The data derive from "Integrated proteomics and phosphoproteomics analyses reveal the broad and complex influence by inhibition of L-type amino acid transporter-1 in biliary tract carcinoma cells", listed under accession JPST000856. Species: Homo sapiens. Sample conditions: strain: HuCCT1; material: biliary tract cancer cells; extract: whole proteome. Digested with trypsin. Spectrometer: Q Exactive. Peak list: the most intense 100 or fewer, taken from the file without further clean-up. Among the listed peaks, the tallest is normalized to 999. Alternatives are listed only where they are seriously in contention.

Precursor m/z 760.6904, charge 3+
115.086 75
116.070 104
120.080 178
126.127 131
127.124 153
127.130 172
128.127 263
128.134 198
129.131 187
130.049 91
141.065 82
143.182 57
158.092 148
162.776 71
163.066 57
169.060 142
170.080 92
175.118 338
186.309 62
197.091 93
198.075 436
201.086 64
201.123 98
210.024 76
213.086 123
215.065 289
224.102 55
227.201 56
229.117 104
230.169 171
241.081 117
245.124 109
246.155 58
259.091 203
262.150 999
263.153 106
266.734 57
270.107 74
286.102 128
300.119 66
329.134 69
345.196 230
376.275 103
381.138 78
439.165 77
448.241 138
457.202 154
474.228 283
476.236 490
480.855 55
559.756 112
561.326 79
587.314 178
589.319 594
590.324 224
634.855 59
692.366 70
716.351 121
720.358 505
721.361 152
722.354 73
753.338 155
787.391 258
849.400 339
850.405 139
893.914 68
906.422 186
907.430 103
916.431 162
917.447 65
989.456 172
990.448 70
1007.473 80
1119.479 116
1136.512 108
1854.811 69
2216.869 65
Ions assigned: y1+ = 175.118; y2+ = 262.150; y4+ = 474.228; y5+ = 587.314; y6+ = 716.351; y7+ = 787.391; y8+ = 916.431; b1+ = 345.196; b2+ = 476.236; b3+ = 589.319; b4+ = 720.358; b5+ = 849.400; b6+ = 906.422; b7+ = 1007.473; b8+ = 1136.512; y1-NH3+ = 158.092; y2-NH3+ = 245.124; y4-NH3+ = 457.202; y16-H2O++ = 893.914; b7-H2O+ = 989.456; a2+ = 448.241; a3+ = 561.326; a4+ = 692.366; int(EA) = 201.086; int(EV-CO) = 201.123; int(PD) = 213.086; int(EV) = 229.117; int(EE-H2O) = 241.081; int(EE) = 259.091; int(PDS) = 300.119; cleaved tag = 230.169; reporter ion = 126.127; reporter ion = 127.124; reporter ion = 127.130; reporter ion = 128.127; reporter ion = 128.134; reporter ion = 129.131; y2+ isotope = 263.153; b3+ isotope = 590.324; b4+ isotope = 721.361; b5+ isotope = 850.405; b6+ isotope = 907.430
Ranking: {"[+229.1629]-DMLMEGTEEVEAELPDSR": 0.99}
Mods: a TMT 6/10/11-plex tag on the N-terminus; Mass error: -0.3 ppm; Explained intensity: 71%; Bond coverage: 15 of 17; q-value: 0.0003; Protein: Thyroid receptor-interacting protein 11 (TRIP11, Q15643); Position in protein: 36-53; Stretches of unproven order: E9-V10, P15-D16